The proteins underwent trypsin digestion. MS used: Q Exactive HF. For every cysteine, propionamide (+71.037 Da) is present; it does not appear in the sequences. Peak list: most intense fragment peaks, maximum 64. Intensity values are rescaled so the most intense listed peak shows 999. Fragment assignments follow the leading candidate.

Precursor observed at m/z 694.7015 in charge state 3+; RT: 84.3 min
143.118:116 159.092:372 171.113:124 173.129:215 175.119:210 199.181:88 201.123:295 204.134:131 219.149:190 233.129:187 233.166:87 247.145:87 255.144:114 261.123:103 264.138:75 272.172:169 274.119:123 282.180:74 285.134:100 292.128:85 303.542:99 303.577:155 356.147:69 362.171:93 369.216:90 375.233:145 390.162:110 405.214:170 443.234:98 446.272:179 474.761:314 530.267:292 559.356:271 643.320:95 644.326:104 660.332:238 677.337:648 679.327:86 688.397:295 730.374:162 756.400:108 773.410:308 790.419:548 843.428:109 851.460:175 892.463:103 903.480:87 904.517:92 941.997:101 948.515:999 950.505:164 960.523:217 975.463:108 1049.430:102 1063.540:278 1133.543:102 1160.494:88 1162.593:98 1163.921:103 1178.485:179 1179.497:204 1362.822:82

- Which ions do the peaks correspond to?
  y1 +R (175.119); y3 +SL (375.233); y4 +A (446.272); y5 +L (559.356); y6 +E (688.397); y7 +Y (851.460); y8 +P (948.515); y8 2+ (474.761); y9 +D (1063.540); y10 +V (1162.593); b2 +QY (292.128); b3 +I (405.214); b6 +PTG (660.332); b7 +L (773.410); b2-H2O (274.119); b7-NH3 (756.400); a2 (264.138); FVD internal (362.171); IPTG internal (369.216); PYE internal (390.162)

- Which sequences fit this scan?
  QYIPTGLFVDPYELASLR, 99%

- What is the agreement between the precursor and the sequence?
  The theoretical m/z is 694.7017, which gives an error of -0.3 ppm.

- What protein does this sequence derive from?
  Phosphatidylinositol-glycan biosynthesis class X protein (PIGX, A0AAA9TVV6), residues 83 to 100.

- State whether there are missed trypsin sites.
  The peptide contains none.

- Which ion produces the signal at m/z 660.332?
  The peak at m/z 660.332 comes from b6, that is, the first 6 residues (QYIPTG), charge 1+.